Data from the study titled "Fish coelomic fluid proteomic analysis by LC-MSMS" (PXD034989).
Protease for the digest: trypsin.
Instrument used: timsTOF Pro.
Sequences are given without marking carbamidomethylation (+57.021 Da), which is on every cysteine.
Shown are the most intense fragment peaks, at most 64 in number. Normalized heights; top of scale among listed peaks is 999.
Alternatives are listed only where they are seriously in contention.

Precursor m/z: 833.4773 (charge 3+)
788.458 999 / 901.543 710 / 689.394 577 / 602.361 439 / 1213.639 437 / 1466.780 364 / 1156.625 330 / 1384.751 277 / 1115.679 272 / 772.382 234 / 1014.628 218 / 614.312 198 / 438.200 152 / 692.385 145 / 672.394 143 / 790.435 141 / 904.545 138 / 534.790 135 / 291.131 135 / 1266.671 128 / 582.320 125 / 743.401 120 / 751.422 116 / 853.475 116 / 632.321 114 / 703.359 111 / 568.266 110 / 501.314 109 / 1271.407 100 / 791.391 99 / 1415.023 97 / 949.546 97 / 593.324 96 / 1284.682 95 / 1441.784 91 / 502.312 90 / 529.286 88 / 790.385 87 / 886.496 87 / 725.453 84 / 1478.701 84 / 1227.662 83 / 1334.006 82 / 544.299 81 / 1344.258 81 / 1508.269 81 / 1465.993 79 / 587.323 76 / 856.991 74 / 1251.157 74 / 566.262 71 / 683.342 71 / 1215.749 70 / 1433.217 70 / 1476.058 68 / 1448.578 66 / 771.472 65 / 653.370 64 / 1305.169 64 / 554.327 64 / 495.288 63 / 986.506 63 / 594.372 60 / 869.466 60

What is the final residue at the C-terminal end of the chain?
Arginine, R.

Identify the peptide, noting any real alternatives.
SLSGTSVASPVVAGAVTLLVSTVLNR (prob. 0.99)

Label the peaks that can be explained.
  495.288 int(PVVAGA)
  501.314 y4
  602.361 y5
  614.312 b7-H2O
  632.321 b7
  689.394 y6
  703.359 b8
  772.382 b9-H2O
  788.458 y7
  790.385 b9
  901.543 y8
  986.506 b11
  1014.628 y9
  1115.679 y10
  1156.625 b13
  1213.639 b14
  1266.671 b15-H2O
  1284.682 b15
  1466.780 b17-H2O

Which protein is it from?
Membrane-bound transcription factor site-1 protease (mbtps1, A0A8C7RLM8, Oncorhynchus mykiss), residues 436 to 461; the same sequence is also encoded elsewhere (other genes: 5).

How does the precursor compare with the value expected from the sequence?
Taking 833.4778 as the calculated m/z, the error equals -0.6 ppm.

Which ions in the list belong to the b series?
b7, b8, b9, b11, b13, b14 and b15.